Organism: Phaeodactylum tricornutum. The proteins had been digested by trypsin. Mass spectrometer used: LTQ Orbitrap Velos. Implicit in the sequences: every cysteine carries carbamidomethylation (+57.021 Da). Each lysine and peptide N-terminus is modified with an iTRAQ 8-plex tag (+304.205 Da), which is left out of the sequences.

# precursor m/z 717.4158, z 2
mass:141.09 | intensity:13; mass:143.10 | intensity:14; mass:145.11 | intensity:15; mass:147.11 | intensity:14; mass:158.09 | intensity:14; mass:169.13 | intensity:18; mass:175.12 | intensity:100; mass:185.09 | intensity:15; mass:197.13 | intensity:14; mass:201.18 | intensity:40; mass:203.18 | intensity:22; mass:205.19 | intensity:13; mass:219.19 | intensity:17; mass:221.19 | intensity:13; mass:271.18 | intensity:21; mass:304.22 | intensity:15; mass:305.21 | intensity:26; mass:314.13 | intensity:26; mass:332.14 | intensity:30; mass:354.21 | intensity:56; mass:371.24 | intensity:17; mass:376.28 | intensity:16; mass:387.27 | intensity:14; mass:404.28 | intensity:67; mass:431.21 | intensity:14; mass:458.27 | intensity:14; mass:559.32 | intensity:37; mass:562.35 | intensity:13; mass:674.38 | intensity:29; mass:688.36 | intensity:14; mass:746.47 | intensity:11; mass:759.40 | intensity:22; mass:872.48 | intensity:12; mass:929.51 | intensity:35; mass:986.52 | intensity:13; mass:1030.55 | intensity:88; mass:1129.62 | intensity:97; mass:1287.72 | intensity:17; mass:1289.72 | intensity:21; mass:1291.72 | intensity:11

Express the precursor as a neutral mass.
Take the m/z, subtract 1.00728, multiply what remains by 2, and you get 1432.817 Da.

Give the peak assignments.
175.12 y_1, 371.24 y_3, 458.27 y_4, 559.32 y_5, 688.36 y_6, 759.40 y_7, 872.48 y_8, 929.51 y_9, 1030.55 y_10, 404.28 b_1, 562.35 b_3, 746.47 b_5, 158.09 y_1-NH3, 354.21 y_3-NH3, 376.28 a_1, 169.13 int PV-CO, 185.09 int SP, 197.13 int PV

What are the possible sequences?
- VTGLAETSPVR (confidence 99%)